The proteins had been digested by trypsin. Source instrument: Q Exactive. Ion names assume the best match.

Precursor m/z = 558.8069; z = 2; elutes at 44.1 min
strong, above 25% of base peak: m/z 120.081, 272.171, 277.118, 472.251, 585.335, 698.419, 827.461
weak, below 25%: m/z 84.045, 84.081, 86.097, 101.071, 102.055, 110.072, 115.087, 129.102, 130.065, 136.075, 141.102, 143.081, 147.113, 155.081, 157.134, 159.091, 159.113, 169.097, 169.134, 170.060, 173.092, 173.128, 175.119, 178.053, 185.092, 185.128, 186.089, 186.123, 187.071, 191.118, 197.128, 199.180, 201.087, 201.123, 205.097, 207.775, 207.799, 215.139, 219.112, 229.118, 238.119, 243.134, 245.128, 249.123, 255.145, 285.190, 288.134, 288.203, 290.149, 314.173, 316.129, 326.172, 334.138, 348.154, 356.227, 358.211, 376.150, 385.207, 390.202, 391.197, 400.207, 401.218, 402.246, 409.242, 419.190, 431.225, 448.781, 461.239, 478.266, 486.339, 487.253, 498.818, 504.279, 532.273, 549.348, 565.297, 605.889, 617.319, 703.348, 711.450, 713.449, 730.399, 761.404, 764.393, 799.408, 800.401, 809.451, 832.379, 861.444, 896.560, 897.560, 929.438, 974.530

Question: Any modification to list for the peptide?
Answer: None.

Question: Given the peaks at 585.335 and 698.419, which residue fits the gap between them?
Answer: The observed gap, 113.084, agrees with the residue mass of leucine or isoleucine (L/I), 113.084.

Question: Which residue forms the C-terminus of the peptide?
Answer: R, arginine.

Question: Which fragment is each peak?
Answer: y1+ +R at 175.12, y2+ +P at 272.17, y3+ +E at 401.22, y4+ +A at 472.25, y5+ +L at 585.34, y6+ +L at 698.42, y7+ +E at 827.46, y8+ +F at 974.53, b2+ +AA at 143.08, b3+ +F at 290.15, b4+ +E at 419.19, b5+ +L at 532.27, y2-NH3+ at 255.15, y7-H2O+ at 809.45, a2+ at 115.09, a4+ at 391.20, a5+ at 504.28, internal LA-CO at 157.13, internal AE-CO at 173.09, internal LA at 185.13, internal AF-CO at 191.12, internal AE at 201.09, internal EL-CO at 215.14, internal AF at 219.11, internal EL at 243.13, internal FE-CO at 249.12, internal FE at 277.12, internal LAE at 314.17, internal AFE at 348.15, internal FEL at 390.20, internal AFEL at 461.24, imm E-H2O at 84.05, imm L/I at 86.10, imm E at 102.06, imm F at 120.08

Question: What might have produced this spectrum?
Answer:
1. AAFELLAEPR: very high
Likely also present: EGFELTVGKPQVVLR, 3+, precursor 557.99. Ions: b2+ at 187.07, y2+ at 288.20, b3+ at 334.14, y4+ at 486.34, y6+ at 711.45, y8+ at 896.56